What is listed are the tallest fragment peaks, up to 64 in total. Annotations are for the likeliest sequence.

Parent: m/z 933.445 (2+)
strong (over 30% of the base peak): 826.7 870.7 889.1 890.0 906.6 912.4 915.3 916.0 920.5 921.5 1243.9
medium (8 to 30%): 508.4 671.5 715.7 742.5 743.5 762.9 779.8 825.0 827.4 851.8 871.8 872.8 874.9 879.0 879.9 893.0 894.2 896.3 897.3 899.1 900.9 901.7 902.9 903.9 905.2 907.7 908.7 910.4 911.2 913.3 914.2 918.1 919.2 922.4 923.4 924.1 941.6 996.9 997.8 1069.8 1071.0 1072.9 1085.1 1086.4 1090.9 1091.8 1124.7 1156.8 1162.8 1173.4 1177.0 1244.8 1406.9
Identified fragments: 508.4 y4, 671.5 y5, 742.5 y6, 870.7 y7, 941.6 y8, 1069.8 y9, 1156.8 y10, 1243.9 y11, 1406.9 y12, 1124.7 b10, 871.8 y7 isotope, 1244.8 y11 isotope
Top candidate: LQAFYSSQAQAYDAFR, probability 0.99
Theoretical neutral mass: 1864.8744 Da | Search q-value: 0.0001 | Precursor neutral mass: 1864.875 Da

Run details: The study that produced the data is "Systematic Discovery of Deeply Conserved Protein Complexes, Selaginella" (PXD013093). The sample was prepared from Selaginella moellendorffii. Recorded for this sample: run type: fraction series; material: green tissue; extract: native protein extract, size exclusion chromatography; fraction: SEC fraction 20. The proteins had been digested by trypsin. Spectrometer: Orbitrap Fusion Lumos. The fragment scans are low resolution (about ±0.5 m/z).